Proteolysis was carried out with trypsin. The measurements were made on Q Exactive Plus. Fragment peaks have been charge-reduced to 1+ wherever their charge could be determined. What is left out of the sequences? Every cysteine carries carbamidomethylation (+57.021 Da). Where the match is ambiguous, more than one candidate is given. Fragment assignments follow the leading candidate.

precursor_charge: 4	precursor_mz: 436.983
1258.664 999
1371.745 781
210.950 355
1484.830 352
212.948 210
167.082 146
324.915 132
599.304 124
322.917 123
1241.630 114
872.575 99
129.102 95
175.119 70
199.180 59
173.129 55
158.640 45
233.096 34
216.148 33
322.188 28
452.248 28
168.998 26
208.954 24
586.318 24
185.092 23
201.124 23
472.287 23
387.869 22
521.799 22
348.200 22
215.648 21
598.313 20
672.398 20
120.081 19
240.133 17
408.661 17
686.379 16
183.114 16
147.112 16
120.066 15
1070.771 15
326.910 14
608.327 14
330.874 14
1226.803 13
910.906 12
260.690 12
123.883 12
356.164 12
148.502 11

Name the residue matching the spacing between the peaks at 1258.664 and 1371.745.
With a residue mass of 113.084, leucine or isoleucine (L/I) matches the gap of 113.081.

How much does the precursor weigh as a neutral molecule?
M = (m/z − 1.00728) × 4 = 1743.903 Da.

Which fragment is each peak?
- 173.129: int(IS-CO)
- 175.119: y1
- 183.114: int(IS-H2O)
- 201.124: int(IS)
- 215.648: y3²⁺
- 233.096: a2
- 348.200: y8³⁺
- 356.164: b3-H2O
- 521.799: y8²⁺
- 586.318: y9²⁺
- 686.379: y11²⁺
- 1241.630: y10-NH3
- 1258.664: y10
- 1371.745: y11
- 1484.830: y12

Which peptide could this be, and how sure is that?
EMIISEVRNNEVRR
ID confidence: firm, 99%

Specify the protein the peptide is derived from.
Chaperone SurA (surA, P0ABZ8), residues 135 to 148.

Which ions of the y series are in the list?
y1, y3, y8, y9, y10, y11 and y12.